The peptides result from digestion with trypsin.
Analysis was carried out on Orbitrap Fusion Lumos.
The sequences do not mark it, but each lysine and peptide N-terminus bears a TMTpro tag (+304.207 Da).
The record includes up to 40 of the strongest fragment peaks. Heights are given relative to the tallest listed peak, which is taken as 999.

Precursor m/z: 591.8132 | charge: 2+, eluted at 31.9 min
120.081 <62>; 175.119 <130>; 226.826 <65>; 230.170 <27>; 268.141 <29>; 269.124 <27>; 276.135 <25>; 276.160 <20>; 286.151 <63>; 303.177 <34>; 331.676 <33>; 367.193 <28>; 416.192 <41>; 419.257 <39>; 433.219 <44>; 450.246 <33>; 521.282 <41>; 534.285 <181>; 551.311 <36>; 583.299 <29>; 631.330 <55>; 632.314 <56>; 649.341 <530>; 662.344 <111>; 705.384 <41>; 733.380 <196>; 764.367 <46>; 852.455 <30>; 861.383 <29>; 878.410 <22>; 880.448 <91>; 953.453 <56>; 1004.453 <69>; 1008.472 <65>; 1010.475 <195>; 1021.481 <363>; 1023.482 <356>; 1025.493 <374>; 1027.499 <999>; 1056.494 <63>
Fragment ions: [(120.081, "imm F"), (175.119, "y1"), (286.151, "y2-17"), (303.177, "y2"), (419.257, "b1"), (433.219, "y3-17"), (450.246, "y3"), (521.282, "y4"), (534.285, "b2"), (583.299, "precursor-17^2"), (632.314, "y5-17"), (649.341, "y5"), (662.344, "b3"), (705.384, "a4"), (733.380, "b4"), (764.367, "y6"), (852.455, "a5"), (880.448, "b5")]
Peptide call: NDQAFQR, probability 99%
Calculated monoisotopic mass: 1181.6114 Da
Precursor error: +0.4 ppm
Explained intensity: 37%
Bonds covered: 6 of 6
Residues whose order the peaks leave open: none